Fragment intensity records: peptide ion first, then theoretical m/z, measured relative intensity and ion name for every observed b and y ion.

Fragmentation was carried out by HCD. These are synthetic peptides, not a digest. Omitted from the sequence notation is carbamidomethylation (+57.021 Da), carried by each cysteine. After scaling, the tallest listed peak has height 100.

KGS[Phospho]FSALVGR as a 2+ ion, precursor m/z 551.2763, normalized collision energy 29
749.430 100 <y7>
186.124 86 <b2>
602.362 82 <y6>
232.140 38 <y2>
515.330 34 <y5>
973.450 29 <y9>
175.119 28 <y1>
331.209 26 <y3>
444.293 22 <y4>
916.429 17 <y8>
353.122 11 <b3>
771.344 11 <b7>
870.412 11 <b8>

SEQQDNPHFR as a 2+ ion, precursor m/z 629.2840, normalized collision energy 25
556.299 100 <y4>
521.247 81 <y8^2>
913.427 66 <y7>
670.342 58 <y5>
785.369 51 <y6>
322.187 42 <y2>
1041.486 31 <y8>
217.082 30 <b2>
345.140 25 <b3>
175.119 24 <y1>
588.226 22 <b5>
1083.449 22 <b9>
936.381 20 <b8>
702.269 19 <b6>
473.199 13 <b4>
585.768 13 <y9^2>
459.246 12 <y3>
457.217 5 <y7^2>
799.322 3 <b7>

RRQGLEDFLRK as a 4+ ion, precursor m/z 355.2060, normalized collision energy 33
428.225 100 <b7^2>
416.298 47 <y3>
370.712 39 <b6^2>
306.190 24 <b5^2>
303.214 21 <y2>
249.648 20 <b4^2>
282.187 16 <y4^2>
563.366 8 <y4>
147.113 4 <y1>
157.108 4 <b2^2>
678.393 4 <y5>
221.138 3 <b3^2>
501.759 3 <b8^2>
208.653 2 <y3^2>
313.210 2 <b2>
424.570 2 <b10^3>
339.700 1 <y5^2>
498.290 1 <b4>
807.436 1 <y6>

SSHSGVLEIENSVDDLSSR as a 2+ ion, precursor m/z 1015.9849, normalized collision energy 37
462.267 100 <y4>
577.294 69 <y5>
312.130 58 <b3>
456.184 56 <b5>
555.252 53 <b6>
1476.718 46 <y13>
1234.591 45 <y11>
1363.634 41 <y12>
175.119 39 <y1>
1121.507 39 <y10>
399.162 33 <b4>
992.464 31 <y9>
797.379 22 <b8>
668.336 18 <b7>
1719.840 18 <y16>
349.183 16 <y3>
878.421 15 <y8>
262.151 14 <y2>
692.321 12 <y6>
791.389 8 <y7>
910.463 7 <b9>

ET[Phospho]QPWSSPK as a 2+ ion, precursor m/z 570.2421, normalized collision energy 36
701.362 100 <y6>
244.166 80 <y2>
418.230 32 <y4>
331.198 25 <y3>
604.309 24 <y5>
351.184 18 <y6^2>
147.113 15 <y1>
311.064 1 <b2>
829.420 1 <y7>

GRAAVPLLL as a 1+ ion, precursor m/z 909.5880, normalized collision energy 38
356.204 100 <b4>
455.323 73 <y4>
455.272 70 <b5>
214.130 55 <b2>
245.186 45 <y2>
665.409 45 <b7>
285.167 42 <b3>
552.325 27 <b6>

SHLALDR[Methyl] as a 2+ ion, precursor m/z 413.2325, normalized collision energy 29
225.098 100 <b2>
601.367 100 <y5>
488.283 63 <y4>
369.716 27 <y6^2>
189.135 25 <y1>
338.182 22 <b3>
417.246 9 <y3>
304.162 3 <y2>
409.219 3 <b4>

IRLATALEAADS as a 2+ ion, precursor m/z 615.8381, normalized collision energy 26
470.285 100 <b9^2>
434.766 97 <b8^2>
868.525 70 <b8>
221.077 66 <y2>
739.482 49 <b7>
939.562 48 <b9>
1010.599 44 <b10>
626.398 30 <b6>
505.803 22 <b10^2>
563.317 20 <b11^2>
363.151 16 <y4>
370.245 16 <b7^2>
292.114 14 <y3>
106.050 10 <y1>
555.361 10 <b5>
454.314 9 <b4>
492.194 9 <y5>
270.192 4 <b2>
1125.626 4 <b11>
605.278 3 <y6>
313.703 2 <b6^2>
383.277 2 <b3>
559.296 1 <y11^2>
676.315 1 <y7>

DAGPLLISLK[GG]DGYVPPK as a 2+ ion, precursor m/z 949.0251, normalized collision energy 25
341.218 100 <y3>
1217.652 45 <y10>
1330.737 34 <y11>
567.314 28 <b6>
1556.832 28 <b14>
680.398 17 <b7>
1017.536 16 <y8>
827.482 13 <y14^2>
855.993 12 <y15^2>
454.230 10 <b5>
1443.821 9 <y12>
1130.620 8 <y9>
660.372 7 <y6>
775.398 7 <y7>
440.287 6 <y4>
244.166 5 <y2>
767.430 5 <b8>
880.514 5 <b9>
891.512 4 <y16^2>
341.146 3 <b4>
1122.652 3 <b10>
147.113 2 <y1>
1237.679 2 <b11>

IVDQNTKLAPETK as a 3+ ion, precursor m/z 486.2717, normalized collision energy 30
474.256 100 <y4>
545.293 51 <y5>
658.377 46 <y6>
248.160 37 <y2>
213.160 22 <b2>
672.362 16 <y12^2>
147.113 13 <y1>
622.828 11 <y11^2>
1001.563 11 <y9>
456.245 10 <b4>
501.285 9 <y9^2>
237.632 8 <y4^2>
799.431 7 <b7>
328.187 5 <b3>
377.203 4 <y3>
492.280 4 <b9^2>
565.314 3 <y10^2>
400.219 1 <b7^2>
786.472 1 <y7>
983.552 1 <b9>
1244.648 1 <y11>